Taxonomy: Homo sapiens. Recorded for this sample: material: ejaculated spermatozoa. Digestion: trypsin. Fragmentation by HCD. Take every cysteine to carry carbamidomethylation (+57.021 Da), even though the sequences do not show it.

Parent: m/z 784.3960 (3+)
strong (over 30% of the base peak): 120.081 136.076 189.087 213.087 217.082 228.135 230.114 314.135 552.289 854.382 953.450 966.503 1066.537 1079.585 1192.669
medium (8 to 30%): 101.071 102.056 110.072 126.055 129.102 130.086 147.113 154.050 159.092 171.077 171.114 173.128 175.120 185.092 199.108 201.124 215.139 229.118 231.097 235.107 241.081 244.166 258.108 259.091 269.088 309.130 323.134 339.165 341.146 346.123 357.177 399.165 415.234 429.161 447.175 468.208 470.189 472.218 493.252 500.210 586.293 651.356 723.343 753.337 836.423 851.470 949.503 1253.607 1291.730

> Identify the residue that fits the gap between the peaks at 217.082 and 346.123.
A difference of 129.041 is observed; it matches glutamate (E), residue mass 129.043.

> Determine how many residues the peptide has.
21 residues long.

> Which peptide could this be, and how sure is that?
{"SEETQEEVQVLLDSLVHGNPK": "near certain"}

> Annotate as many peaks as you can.
b2 217.08, a2 189.09, y11 1192.67, y5 552.29, y9 966.50, y10 1079.59, y8 851.47, y2 244.17, y4 415.23, immonium Q 101.07, y1-18 129.10, b3 346.12, immonium H 110.07, y6 651.36, immonium E 102.06, y1 147.11, y12 1291.73, y1-17 130.09, internal HGN 309.13, internal EVQ 357.18, internal EVQ-18 339.17, b4 447.18, b4-18 429.16